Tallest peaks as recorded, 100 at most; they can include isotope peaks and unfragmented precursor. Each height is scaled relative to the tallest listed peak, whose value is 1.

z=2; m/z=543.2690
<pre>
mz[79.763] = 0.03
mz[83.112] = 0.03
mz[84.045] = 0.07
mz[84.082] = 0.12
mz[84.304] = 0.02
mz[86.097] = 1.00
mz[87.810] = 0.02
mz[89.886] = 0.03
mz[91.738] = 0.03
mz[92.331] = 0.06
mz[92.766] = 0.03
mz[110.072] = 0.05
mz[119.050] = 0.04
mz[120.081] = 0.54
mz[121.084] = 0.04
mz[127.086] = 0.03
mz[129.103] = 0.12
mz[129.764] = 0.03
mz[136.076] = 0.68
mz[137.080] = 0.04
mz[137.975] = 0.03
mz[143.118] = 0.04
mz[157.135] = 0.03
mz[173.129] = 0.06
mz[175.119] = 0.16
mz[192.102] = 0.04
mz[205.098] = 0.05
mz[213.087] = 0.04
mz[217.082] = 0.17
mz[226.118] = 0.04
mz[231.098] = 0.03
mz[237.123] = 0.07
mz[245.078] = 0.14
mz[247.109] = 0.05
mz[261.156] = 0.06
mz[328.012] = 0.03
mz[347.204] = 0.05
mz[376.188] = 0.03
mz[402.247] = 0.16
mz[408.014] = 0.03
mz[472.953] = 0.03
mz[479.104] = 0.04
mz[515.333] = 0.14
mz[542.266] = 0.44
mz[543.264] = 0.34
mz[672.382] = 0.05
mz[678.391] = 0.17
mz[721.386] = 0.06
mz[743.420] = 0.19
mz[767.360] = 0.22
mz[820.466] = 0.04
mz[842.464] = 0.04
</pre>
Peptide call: DEYYLGGLR
Confidence: 99%
Molecular formula: C49H72N12O16
Calculated monoisotopic mass: 1084.5189 Da
Precursor error: +4.2 ppm
Cleavages seen: 5 of 8
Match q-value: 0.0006
Observed mass: 1084.523 Da
Residues whose order the peaks leave open: D1-E2, G6-L8
Ions assigned:
* 84.045 = Imm-E-H2O
* 86.097 = Imm-L/I
* 136.076 = Imm-Y
* 137.080 = Imm-Y+i
* 175.119 = y1
* 217.082 = a2
* 245.078 = b2
* 402.247 = y4
* 515.333 = y5
* 678.391 = y6

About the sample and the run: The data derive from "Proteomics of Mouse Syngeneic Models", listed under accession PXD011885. This one is from Mus musculus. The sample: strain: F9; tumor type: teratocarcinoma; extract: membrane-enriched fraction. Digest: trypsin. Acquisition details: instrument Q Exactive, fragmentation HCD.